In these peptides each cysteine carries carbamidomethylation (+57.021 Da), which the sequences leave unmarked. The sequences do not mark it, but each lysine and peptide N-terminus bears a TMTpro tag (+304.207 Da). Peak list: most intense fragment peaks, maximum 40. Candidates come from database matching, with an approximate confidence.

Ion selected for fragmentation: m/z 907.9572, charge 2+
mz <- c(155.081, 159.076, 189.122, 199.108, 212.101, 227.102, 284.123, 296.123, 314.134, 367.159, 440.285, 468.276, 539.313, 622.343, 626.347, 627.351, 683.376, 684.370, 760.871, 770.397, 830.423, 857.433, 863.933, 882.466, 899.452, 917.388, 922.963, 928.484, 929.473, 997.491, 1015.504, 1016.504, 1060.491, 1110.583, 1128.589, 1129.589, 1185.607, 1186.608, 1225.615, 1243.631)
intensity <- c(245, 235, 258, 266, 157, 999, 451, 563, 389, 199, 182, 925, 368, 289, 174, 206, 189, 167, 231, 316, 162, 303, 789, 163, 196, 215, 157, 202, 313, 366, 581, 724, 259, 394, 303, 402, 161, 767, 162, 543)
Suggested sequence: YASGSSASLGGPESAVA
Confidence in the match: 99%
Molecular formula: C71[13C]7H124N18[15N]2O29
Monoisotopic mass: 1813.9019 Da
Precursor mass error: -1.1 ppm
Share of listed intensity explained: 54%
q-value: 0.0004
From protein: Plectin (PLEC, Q15149)
Neutral mass: 1813.900 Da
Assigned peaks:
m/z 189.122: y2
m/z 212.101: int(GGP)
m/z 284.123: int(GPE)
m/z 296.123: int(PES-H2O)
m/z 314.134: int(PES)
m/z 440.285: a1
m/z 468.276: b1
m/z 539.313: b2
m/z 626.347: b3
m/z 683.376: b4
m/z 770.397: b5
m/z 857.433: b6
m/z 899.452: precursor-NH3(2+)
m/z 928.484: b7
m/z 997.491: b8-H2O
m/z 1015.504: b8
m/z 1016.504: b8+i
m/z 1110.583: b9-H2O
m/z 1128.589: b9
m/z 1129.589: b9+i
m/z 1185.607: b10

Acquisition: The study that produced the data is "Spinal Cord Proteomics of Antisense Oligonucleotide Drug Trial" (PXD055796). The sample analysed here came from Homo sapiens. The sample: run type: fraction series; material: spinal cord tissue; extract: high-pH reversed-phase peptide fraction; fraction: 56. Digested with trypsin. Spectra were acquired by HCD fragmentation; the instrument was Orbitrap Astral.